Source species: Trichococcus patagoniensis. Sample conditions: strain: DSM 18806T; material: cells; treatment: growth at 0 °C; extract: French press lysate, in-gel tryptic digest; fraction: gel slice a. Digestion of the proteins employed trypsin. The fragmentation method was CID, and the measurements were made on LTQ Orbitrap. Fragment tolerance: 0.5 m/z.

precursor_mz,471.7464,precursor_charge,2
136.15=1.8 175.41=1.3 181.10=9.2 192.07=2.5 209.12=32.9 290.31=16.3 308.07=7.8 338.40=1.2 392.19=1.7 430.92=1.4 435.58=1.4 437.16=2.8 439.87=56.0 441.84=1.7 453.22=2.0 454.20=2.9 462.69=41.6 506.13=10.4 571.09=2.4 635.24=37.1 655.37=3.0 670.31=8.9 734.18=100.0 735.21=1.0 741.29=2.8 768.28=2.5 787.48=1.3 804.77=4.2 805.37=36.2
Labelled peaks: 506.13 = y4; 635.24 = y5; 734.18 = y6; 805.37 = y7; 209.12 = b2; 308.07 = b3; 437.16 = b4; 655.37 = b6; 768.28 = b7; 192.07 = b2-NH3; 290.31 = b3-H2O; 181.10 = a2; 462.69 = prec-H2O 2+; 735.21 = y6 isotope
Call: HAVEAM[Oxidation]IR - 0.99
Modified residues: oxidation on M6
Matched intensity: 77%
Bonds covered: 6 of 7
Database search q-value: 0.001
Protein: Aconitate hydratase (C8U37_101223, A0A2T5IRD3)
Location: 600-607
Observed mass: 941.478 Da
Order not shown by the fragments: A5-M6